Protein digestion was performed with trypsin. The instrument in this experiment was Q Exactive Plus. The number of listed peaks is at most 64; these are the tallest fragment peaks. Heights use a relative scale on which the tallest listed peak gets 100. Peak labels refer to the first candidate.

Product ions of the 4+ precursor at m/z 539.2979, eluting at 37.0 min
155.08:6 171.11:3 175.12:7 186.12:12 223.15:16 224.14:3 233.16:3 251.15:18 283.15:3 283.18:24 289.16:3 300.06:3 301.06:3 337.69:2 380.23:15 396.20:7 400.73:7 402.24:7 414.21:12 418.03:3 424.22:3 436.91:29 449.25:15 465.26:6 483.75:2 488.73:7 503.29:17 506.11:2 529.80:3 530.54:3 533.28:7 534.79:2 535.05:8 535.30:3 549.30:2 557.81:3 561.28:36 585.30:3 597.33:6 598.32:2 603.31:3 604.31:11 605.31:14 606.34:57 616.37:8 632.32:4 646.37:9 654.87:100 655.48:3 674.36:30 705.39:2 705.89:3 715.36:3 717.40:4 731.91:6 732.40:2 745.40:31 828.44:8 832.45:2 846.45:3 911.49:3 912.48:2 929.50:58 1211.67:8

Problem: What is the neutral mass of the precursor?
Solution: Multiplying (m/z − 1.00728) by 4 gives a neutral mass of 2153.162 Da.

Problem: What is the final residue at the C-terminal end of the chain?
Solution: Arginine, written R.

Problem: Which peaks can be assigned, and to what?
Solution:
- 175.12: y1 +R
- 289.16: y2 +N
- 402.24: y3 +L
- 503.29: y4 +T
- 616.37: y5 +L
- 832.45: y7 +SE
- 929.50: y8 +P
- 465.26: y8^2
- 557.81: y10^2 +GK
- 1211.67: y11 +P
- 606.34: y11^2
- 654.87: y12^2 +P
- 436.91: y12^3
- 251.15: b2 +HI
- 414.21: b3 +Y
- 561.28: b4 +F
- 674.36: b5 +L
- 337.69: b5^2
- 745.40: b6 +A
- 846.45: b7 +T
- 911.49: y8-H2O
- 912.48: y8-NH3
- 597.33: y11-H2O^2
- 731.91: y14-H2O^2
- 732.40: y14-NH3^2
- 396.20: b3-H2O
- 828.44: b7-H2O
- 223.15: a2
- 533.28: a4
- 646.37: a5
- 717.40: a6
- 534.79: parent-H2O^4
- 535.05: parent-NH3^4
- 155.08: int(PG)
- 186.12: int(GK)
- 283.18: int(PGK)
- 380.23: int(PPGK)
- 424.22: int(IYF)
- 535.30: parent-NH3^4 iso1

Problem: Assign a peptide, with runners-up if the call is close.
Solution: HIYFLATPPGKPSELTLNR - confident, 99%